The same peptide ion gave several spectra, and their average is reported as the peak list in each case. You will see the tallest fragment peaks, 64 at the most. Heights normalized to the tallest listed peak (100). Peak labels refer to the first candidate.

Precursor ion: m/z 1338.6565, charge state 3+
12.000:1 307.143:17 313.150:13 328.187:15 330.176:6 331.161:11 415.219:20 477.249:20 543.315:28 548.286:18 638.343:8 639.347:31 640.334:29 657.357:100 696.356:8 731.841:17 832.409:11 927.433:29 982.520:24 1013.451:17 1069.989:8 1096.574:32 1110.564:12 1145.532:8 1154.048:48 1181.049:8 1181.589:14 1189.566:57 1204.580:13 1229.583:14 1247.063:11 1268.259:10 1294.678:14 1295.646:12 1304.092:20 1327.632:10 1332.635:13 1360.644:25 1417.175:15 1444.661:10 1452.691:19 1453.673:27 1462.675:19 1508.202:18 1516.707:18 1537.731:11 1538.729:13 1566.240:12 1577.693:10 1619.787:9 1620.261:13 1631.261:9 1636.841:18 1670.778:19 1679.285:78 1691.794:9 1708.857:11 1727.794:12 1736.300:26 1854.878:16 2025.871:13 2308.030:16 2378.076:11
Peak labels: 307.143: y2; 313.150: int(DSK-H2O); 328.187: b3; 330.176: int(SKN); 331.161: int(DSK); 415.219: b4; 477.249: y4; 543.315: b5; 548.286: y5; 638.343: int(PEVQAL); 639.347: b6-H2O; 640.334: b6-NH3; 657.357: b6; 731.841: y12²⁺; 832.409: y7; 927.433: y15²⁺; 982.520: b9; 1013.451: y17²⁺; 1069.989: y18²⁺; 1110.564: b10; 1145.532: y20-NH3²⁺; 1154.048: y20²⁺; 1181.049: y21-NH3²⁺; 1181.589: b11; 1189.566: y21²⁺; 1204.580: y10; 1229.583: y33³⁺; 1247.063: y22²⁺; 1294.678: b12; 1304.092: y23²⁺; 1332.635: parent-H2O³⁺; 1360.644: y24²⁺; 1417.175: y25²⁺; 1444.661: y12-H2O; 1452.691: y26²⁺; 1462.675: y12; 1508.202: y27-NH3²⁺; 1516.707: y27²⁺; 1566.240: y28²⁺; 1577.693: y13; 1619.787: b15-NH3; 1636.841: b15; 1670.778: y30-NH3²⁺; 1679.285: y30²⁺; 1727.794: y31-NH3²⁺; 1736.300: y31²⁺; 2025.871: y17; 2378.076: y21
Best candidate: VLDSKNPEVQALLNDAPALGDYLDEESREHFAGLC[Carbamidomethyl]K - confident
Mods: carbamidomethylation on C35 | Chemical formula: C174H273N47O60S | Calculated monoisotopic mass: 4012.9477 Da | Bonds covered: 23 of 35 | Protein: Histidine--tRNA ligase (hisS, P60906) | Position in protein: 207-242 | Protein's organism: Escherichia coli

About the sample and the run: The sample was prepared from Escherichia coli. The fragmentation method was HCD.